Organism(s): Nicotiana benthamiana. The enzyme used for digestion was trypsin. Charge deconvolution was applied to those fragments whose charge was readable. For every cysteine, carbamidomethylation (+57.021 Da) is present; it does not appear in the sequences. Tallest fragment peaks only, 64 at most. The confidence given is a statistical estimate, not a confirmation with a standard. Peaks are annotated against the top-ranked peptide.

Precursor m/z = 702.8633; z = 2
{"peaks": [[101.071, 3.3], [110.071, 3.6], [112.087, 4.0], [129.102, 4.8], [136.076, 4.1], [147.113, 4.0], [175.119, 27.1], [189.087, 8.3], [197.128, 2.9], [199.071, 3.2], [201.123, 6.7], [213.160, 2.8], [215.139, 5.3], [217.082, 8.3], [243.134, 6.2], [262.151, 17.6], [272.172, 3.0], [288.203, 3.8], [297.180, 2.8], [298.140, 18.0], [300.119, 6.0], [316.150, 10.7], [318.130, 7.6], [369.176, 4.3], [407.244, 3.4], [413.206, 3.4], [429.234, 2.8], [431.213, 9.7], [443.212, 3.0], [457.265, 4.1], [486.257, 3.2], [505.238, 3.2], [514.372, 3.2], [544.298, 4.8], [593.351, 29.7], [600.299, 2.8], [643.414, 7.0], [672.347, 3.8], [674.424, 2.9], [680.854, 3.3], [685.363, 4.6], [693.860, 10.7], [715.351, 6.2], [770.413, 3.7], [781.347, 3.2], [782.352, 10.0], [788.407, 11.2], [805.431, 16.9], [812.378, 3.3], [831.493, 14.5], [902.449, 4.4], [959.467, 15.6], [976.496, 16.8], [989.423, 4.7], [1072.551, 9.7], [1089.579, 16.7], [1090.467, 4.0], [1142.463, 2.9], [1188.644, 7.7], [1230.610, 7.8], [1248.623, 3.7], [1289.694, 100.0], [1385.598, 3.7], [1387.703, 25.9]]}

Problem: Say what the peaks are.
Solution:
175.12: y(1) +R
593.35: y(4) +VYR
805.43: y(6) +PD
976.50: y(8) +GN
1089.58: y(9) +L
1188.64: y(10) +V
1289.69: y(11) +T
217.08: b(2) +DT
316.15: b(3) +V
429.23: b(4) +L
486.26: b(5) +G
600.30: b(6) +N
812.38: b(8) +PD
1230.61: b(11) +VYR
788.41: y(6)-NH3
902.45: y(7)-NH3
959.47: y(8)-NH3
1072.55: y(9)-NH3
199.07: b(2)-H2O
298.14: b(3)-H2O
189.09: a(2)
693.86: precursor-H2O++
201.12: internal TV
213.16: internal VL
112.09: immonium R-NH3
136.08: immonium Y

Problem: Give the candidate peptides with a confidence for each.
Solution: DTVLGNPDVYRR (confidence 99%)

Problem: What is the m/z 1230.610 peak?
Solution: m/z 1230.610 corresponds to b(11), i.e. the first 11 residues (DTVLGNPDVYR), charge 1+.

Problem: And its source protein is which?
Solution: Uncharacterized protein LOC104229847 isoform X1 (LOC104229847, A0A1U7WQK8, Nicotiana sylvestris), residues 549 to 560; it is shared, with other genes numbering 2.

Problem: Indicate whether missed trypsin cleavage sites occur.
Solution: The count is 1, after R11.

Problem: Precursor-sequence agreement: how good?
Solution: Compared with the calculated m/z (702.8651), the error amounts to -2.6 ppm.